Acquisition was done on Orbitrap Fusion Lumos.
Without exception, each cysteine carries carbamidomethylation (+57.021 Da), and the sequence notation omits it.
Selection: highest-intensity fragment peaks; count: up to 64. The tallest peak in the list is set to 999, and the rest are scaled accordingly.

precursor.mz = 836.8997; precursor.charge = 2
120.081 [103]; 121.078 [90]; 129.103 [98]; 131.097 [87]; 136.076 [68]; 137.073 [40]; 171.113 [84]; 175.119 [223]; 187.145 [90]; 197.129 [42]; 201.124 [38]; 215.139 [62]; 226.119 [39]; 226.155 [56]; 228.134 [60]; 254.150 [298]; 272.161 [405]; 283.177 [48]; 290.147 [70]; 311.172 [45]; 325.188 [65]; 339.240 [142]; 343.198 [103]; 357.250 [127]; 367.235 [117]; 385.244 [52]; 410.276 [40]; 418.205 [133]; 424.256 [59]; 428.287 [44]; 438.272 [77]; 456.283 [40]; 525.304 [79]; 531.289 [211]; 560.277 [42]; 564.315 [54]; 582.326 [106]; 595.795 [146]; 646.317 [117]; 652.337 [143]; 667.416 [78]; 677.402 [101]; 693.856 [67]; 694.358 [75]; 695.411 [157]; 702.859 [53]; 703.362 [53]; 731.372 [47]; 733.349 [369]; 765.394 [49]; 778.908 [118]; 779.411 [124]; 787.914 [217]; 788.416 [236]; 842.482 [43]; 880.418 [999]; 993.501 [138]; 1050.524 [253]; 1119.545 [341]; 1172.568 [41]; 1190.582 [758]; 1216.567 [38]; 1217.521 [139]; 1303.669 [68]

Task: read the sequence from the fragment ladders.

Precursor m/z = 836.8997, charge = 2+, neutral mass = 1671.785 Da.

With water plus a proton (19.018) as the starting point, the y ladder from the C-terminus reads:
y1 175.119: +156.101 = R
y2 290.147: +115.028 = D
y3 418.205: +128.058 = Q
y4 531.289: +113.084 = L/I
y5 646.317: +115.028 = D
y6 733.349: +87.032 = S
y7 880.418: +147.069 = F
y8 993.501: +113.083 = L/I
y9 1050.524: +57.023 = G
y10 1217.521: +166.997 = S(+79.97)
Step from the last y ion to MH+: 455.27 = a gap of unknown composition

Stepping through the b ions from the N-terminus, beginning from a proton (1.007):
b2 171.113: +170.106 = perhaps A + V, or G + L/I (order unknown)
b3 272.161: +101.048 = T
b4 385.244: +113.083 = L/I
b5 456.283: +71.039 = A

From these steps alone: [gap 170.106]TLAS(+79.97)GLFSDLQDR. L is written for L/I.

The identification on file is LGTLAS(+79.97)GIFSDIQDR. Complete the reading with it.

170.106 Da is LG, whose residues add up to 170.106.
The whole peptide comes to 1671.787 Da, against 1671.785 measured.

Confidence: 99%
Fragment assignments:
880.418	y7+
1190.582	y11-H3PO4+
272.161	b3+
733.349	y6+
1119.545	y10-H3PO4+
254.150	b3-H2O+
1050.524	y9+
788.416	precursor-H3PO4++ 13C
175.119	y1+
787.914	precursor-H3PO4++
531.289	y4+
695.411	b8-H3PO4+
595.795	y11-H3PO4++
652.337	y12-H3PO4++
1217.521	y10+
993.501	y8+
418.205	y3+
357.250	a4+
367.235	b4-H2O+
646.317	y5+
582.326	b7-H3PO4+
120.081	imm. F
343.198	internal-GTLA
187.145	internal-TL-CO
171.113	b2+
525.304	b6-H3PO4+
438.272	b5-H2O+
290.147	y2+
1303.669	y12-H3PO4+
215.139	internal-TL
703.362	y13-H3PO4++ 13C
702.859	y13-H3PO4++
385.244	b4+
731.372	y14-H3PO4++
428.287	a5+
842.482	b9-H3PO4+
197.129	internal-TL-H2O
560.277	y10-H3PO4++
456.283	b5+